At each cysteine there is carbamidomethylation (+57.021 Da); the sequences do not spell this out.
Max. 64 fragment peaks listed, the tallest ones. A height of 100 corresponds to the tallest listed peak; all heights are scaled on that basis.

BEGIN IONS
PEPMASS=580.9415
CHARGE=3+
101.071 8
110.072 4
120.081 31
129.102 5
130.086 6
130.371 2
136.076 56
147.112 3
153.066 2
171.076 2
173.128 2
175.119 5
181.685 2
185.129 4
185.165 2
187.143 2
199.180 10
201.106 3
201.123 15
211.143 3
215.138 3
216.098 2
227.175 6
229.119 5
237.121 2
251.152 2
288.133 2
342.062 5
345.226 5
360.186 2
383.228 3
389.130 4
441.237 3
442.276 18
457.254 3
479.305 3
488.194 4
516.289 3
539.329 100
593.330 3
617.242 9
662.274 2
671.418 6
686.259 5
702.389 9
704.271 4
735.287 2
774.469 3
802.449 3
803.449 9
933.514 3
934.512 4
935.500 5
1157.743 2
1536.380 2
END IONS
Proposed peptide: PMCVESFSTYPPLGR
Reliability: 99%
Other candidates: none found
PTMs: only the fixed ones
Molecular formula: C77H117N19O23S2
Explained intensity: 70%
Bond coverage: 10 of 14
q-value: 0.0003
Source protein: Elongation factor 1-alpha (eef1a, Q92005)
Protein positions: 409-423
Protein's organism: Danio rerio
Observed mass: 1739.803 Da
Stretches of unproven order: P1-C3, F7-S8, L13-G14
Fragment assignments: 120.081: F immonium, 136.076: Y immonium, 175.119: y1+, 201.106: a2+, 201.123: int(VE-CO), 211.143: int(PL), 229.119: int(VE), 345.226: y3+, 389.130: b3+, 442.276: y4+, 488.194: b4+, 539.329: y5+, 617.242: b5+, 686.259: b6-H2O+, 702.389: y6+, 704.271: b6+, 803.449: y7+

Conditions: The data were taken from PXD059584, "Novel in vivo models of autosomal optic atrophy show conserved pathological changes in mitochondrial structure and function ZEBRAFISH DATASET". organism=Danio rerio. Experimental condition: material: larval heads. Protease for the digest: trypsin. The instrument used was Q Exactive. Where isotope peaks gave a fragment's charge, it was converted to its singly charged m/z.